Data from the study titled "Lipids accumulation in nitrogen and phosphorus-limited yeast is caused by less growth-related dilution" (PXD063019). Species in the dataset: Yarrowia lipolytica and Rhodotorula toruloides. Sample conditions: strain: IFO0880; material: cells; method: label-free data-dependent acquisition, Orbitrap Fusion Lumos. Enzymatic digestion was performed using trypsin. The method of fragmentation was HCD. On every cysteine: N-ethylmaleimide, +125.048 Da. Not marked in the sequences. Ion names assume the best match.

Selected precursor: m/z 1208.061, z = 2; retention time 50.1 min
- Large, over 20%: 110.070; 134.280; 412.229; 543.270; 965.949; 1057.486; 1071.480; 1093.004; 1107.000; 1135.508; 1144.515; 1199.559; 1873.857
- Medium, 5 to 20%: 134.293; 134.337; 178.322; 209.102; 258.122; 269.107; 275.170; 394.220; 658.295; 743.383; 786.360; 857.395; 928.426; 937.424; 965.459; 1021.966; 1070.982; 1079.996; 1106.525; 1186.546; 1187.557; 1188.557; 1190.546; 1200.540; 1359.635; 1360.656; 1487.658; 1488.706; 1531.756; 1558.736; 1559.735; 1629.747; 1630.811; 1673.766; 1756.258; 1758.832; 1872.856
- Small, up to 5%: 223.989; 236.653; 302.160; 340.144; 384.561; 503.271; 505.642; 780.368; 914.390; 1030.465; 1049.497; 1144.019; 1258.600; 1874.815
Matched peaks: y3 275.170, y4 412.229, y5 543.270, y6 658.295, y7 786.360, y8 857.395, y9 928.426, y18(2+) 965.459, b2 258.122, b6 743.383, b10 1187.557, b11 1258.600, b12 1359.635, b14 1558.736, b15 1629.747, b17 1872.856, b19(2+) 1070.982, y4-H2O 394.220, parent-NH3(2+) 1199.559, internal MHA 340.144, immonium H 110.070, b10 M+1 1188.557, b14 M+1 1559.735
Candidate: AWVETRPMSEATQAAQDMHAGK
Probability: 0.99
Modifications: none
Chemical formula: C101H159N31O34S2
Explained intensity: 40%
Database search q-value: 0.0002
Measured neutral mass: 2414.107 Da
Order not fixed by the main ion series: A1-W2, V3-E4, T5-R6, P7-E10, A20-K22